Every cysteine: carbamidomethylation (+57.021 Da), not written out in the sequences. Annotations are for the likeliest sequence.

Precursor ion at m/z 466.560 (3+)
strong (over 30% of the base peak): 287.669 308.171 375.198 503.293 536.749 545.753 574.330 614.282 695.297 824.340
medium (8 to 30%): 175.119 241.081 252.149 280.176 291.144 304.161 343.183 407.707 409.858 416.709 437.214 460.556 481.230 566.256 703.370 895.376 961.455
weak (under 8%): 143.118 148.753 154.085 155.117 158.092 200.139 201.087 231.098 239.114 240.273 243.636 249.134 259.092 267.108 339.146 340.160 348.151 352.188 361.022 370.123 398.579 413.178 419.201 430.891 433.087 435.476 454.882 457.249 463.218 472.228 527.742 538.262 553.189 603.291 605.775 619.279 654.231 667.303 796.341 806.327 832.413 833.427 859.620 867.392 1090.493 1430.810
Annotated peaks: {"143.12": "a1", "158.09": "y1-17", "175.12": "y1", "200.14": "int(AK)", "201.09": "int(EA)", "231.10": "int(EE-28)", "239.11": "int(HE-28)", "241.08": "int(EE-18)", "243.64": "y4-17^2", "252.15": "y4^2", "259.09": "int(EE)", "267.11": "int(HE)", "280.18": "a2", "287.67": "y5^2", "291.14": "b2-17", "304.16": "y2", "308.17": "b2", "339.15": "b5-18^2", "343.18": "y6-18^2", "348.15": "b5^2", "352.19": "y6^2", "375.20": "y3", "407.71": "y7-18^2", "409.86": "y10^3", "416.71": "y7^2", "419.20": "b3-18", "437.21": "b3", "460.56": "precursor-18^3", "472.23": "y8-18^2", "481.23": "y8^2", "503.29": "y4", "536.75": "y9-18^2", "538.26": "a4", "545.75": "y9^2", "566.26": "b4", "574.33": "y5", "605.78": "y10-17^2", "614.28": "y10^2", "667.30": "a5", "695.30": "b5", "703.37": "y6", "796.34": "a6", "806.33": "b6-18", "824.34": "b6", "832.41": "y7", "895.38": "b7", "961.46": "y8", "1090.49": "y9"}
Rank 1: [Acetyl]-KHEEEEAKAER 0.99
Modifications: acetylation on the N-terminus
Elemental formula: C57H92N18O23
Theoretical neutral mass: 1396.6583 Da
Bond coverage: 10 of 10
Source protein: Proteasome subunit alpha type-4 (PSMA4, P25789)
Position in protein: 239-249

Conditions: In terms of species, the sample is from Homo sapiens. Recorded for this sample: run type: fraction series; strain: Jurkat; material: cell lysate; extract: ubiquitinated peptides (COFRADIC enrichment); method: Q Exactive. Proteolysis: trypsin. How were the ions fragmented? By HCD.